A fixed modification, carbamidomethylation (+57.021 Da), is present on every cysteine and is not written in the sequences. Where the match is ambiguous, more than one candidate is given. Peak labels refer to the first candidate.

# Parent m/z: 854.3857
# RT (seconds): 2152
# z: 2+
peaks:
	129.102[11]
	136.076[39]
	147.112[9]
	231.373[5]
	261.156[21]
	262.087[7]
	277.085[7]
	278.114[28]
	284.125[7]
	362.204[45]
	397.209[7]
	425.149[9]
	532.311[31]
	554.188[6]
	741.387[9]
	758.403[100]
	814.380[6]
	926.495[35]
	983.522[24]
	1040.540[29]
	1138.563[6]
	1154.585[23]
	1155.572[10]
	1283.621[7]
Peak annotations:
y1-H2O: 129.102
Y immonium: 136.076
y1: 147.112
y2: 261.156
int. NM[Oxidation]: 262.087
int. M[Oxidation]E: 277.085
b2: 278.114
int. PEG: 284.125
y3: 362.204
int. PEGI: 397.209
b3: 425.149
y5: 532.311
b4: 554.188
y7-NH3: 741.387
y7: 758.403
y9: 926.495
y10: 983.522
y11: 1040.540
y12: 1154.585
y13: 1283.621
Sequence: YNM[Oxidation]ENGGPAPEGITNK
Reliability: 0.99
Other contenders: none found
Modifications: oxidation on M3 | Formula: C71H110N20O27S | Theoretical neutral mass: 1706.7570 Da | Precursor mass error: -0.1 ppm | Intensity explained: 94% | Bonds covered: 11 of 15 | Organism: Solanum lycopersicum | Observed mass: 1706.757 Da

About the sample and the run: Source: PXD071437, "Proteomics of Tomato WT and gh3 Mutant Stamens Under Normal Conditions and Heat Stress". Derived from Solanum lycopersicum. Sample conditions: strain: Micro-Tom; material: stamens from 10 mm floral buds. Digest: trypsin. Measured on Q Exactive.